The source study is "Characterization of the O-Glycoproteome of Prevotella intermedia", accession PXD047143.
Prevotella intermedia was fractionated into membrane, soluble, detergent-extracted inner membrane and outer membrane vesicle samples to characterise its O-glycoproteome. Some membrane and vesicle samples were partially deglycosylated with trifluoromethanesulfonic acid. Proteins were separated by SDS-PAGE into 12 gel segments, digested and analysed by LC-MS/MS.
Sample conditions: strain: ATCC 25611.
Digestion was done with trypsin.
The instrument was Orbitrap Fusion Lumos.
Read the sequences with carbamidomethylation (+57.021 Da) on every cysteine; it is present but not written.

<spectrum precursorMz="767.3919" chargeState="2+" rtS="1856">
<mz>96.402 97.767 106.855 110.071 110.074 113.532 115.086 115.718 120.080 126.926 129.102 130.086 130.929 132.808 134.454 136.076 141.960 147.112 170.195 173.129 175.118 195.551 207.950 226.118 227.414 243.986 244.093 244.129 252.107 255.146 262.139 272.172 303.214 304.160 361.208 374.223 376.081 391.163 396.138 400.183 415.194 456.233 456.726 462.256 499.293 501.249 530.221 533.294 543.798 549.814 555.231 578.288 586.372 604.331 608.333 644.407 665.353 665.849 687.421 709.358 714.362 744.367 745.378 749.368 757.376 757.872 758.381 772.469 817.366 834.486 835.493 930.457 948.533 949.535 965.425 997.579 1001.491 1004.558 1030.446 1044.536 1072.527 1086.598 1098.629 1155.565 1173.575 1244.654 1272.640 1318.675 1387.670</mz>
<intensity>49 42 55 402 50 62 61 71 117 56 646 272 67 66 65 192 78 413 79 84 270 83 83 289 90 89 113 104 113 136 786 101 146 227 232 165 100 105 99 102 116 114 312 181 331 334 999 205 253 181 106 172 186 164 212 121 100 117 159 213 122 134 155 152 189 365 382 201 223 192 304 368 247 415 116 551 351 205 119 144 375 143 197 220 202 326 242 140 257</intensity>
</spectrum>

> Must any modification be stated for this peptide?
Yes, the peptide carries deamidation on N4.

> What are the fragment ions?
y1 at 147.11 | y2 at 262.14 | y3 at 361.21 | y4 at 462.26 | y5 at 533.29 | y6 at 604.33 | y10 at 1004.56 | b3 at 415.19 | b4 at 530.22 | b7 at 817.37 | b8 at 930.46 | b9 at 1001.49 | b9++ at 501.25 | b10 at 1072.53 | b11 at 1173.58 | b12 at 1272.64 | b13 at 1387.67 | y1-H2O at 129.10 | y1-NH3 at 130.09 | y2-H2O at 244.13 | b7-H2O++ at 400.18 | b8-H2O++ at 456.73 | b11-H2O at 1155.57 | b11-H2O++ at 578.29 | a10 at 1044.54 | a12 at 1244.65 | precursor-H2O++ at 758.38

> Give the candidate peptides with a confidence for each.
REEN(deam)SISLAATVDK 99%

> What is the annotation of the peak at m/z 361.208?
Ion: y3. m/z: 361.208. Corresponds to the last 3 residues (VDK), charge 1+.